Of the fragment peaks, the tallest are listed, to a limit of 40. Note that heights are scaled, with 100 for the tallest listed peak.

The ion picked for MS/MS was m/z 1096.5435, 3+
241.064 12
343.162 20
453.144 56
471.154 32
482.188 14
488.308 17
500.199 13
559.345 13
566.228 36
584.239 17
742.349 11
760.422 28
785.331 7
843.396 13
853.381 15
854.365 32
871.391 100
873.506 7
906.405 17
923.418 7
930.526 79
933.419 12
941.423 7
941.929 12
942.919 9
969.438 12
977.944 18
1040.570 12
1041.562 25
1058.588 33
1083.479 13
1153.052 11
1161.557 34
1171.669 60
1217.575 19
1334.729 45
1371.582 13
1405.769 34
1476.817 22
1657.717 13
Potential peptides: unidentified
Precursor neutral mass: 3286.609 Da

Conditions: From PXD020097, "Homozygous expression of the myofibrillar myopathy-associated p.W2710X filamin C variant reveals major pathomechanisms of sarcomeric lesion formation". The sample analysed here came from Mus musculus. Recorded for this sample: material: soleus muscle fiber sarcoplasm, laser-microdissected; extract: tryptic digest. The peptides come from proteins digested with trypsin. Spectra were acquired on Q Exactive.